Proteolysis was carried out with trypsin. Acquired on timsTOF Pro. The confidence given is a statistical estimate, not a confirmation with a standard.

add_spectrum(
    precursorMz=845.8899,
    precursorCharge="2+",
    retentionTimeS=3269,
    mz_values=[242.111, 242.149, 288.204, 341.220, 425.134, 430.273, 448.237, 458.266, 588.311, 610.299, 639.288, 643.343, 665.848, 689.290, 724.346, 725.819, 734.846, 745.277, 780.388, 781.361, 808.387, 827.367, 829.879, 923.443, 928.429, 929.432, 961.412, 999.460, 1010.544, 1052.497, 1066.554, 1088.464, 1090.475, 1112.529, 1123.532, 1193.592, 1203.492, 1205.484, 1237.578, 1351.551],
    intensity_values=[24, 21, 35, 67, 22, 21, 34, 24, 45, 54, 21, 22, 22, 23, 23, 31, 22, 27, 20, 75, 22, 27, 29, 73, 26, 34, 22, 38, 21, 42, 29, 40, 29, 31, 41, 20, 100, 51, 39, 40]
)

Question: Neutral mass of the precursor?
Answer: Neutral mass = 2 × (m/z − 1.00728) = 1689.765 Da.

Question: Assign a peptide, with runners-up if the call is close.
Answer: IQVFDC(cam)FGNYHYK (99%)

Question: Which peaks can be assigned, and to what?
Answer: 610.299 [y4] | 724.346 [y5] | 781.361 [y6] | 928.429 [y7] | 1088.464 [y8] | 1203.492 [y9] | 242.149 [b2] | 341.220 [b3]